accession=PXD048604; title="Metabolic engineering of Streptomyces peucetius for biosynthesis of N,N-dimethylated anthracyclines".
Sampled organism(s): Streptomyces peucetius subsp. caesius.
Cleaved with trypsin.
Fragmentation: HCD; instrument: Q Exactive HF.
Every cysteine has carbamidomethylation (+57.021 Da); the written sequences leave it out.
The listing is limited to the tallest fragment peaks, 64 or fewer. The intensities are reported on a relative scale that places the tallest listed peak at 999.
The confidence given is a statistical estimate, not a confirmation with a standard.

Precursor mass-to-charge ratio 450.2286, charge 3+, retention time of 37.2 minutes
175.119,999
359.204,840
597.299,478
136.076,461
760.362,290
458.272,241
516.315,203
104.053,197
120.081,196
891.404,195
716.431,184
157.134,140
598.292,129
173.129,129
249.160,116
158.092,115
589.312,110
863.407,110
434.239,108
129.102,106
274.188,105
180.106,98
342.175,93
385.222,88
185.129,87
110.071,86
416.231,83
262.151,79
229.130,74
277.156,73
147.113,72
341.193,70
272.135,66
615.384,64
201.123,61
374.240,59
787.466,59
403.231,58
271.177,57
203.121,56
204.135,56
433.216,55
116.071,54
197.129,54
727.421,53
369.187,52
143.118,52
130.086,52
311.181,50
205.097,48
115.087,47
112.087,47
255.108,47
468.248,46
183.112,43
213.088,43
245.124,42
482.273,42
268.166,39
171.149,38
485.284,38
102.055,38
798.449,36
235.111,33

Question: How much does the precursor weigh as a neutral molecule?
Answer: In daltons, 1347.664, from (m/z − 1.00728) × 3.

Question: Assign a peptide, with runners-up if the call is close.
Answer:
1. DRLPDYMVPSR (99%)

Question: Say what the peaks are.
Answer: 175.119 [y1+]; 359.204 [y3+]; 597.299 [b5+]; 136.076 [immonium Y]; 760.362 [b6+]; 458.272 [y4+]; 104.053 [immonium M]; 891.404 [b7+]; 158.092 [y1-NH3+]; 589.312 [y5+]; 863.407 [a7+]; 180.106 [y3++]; 342.175 [y3-NH3+]; 385.222 [b3+]; 262.151 [y2+]; 341.193 [y3-H2O+]; 272.135 [b2+]; 197.129 [int. VP]; 112.087 [immonium R-NH3]; 255.108 [b2-NH3+]; 213.088 [int. PD]; 245.124 [y2-NH3+]; 482.273 [b4+]

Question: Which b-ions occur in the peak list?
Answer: b2, b3, b4, b5, b6 and b7.

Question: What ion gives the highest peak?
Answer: m/z 175.119 corresponds to y1+, i.e. the last residue (R), charge 1+.

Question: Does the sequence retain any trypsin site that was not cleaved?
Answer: Cleavage was missed after R2, for a total of 1.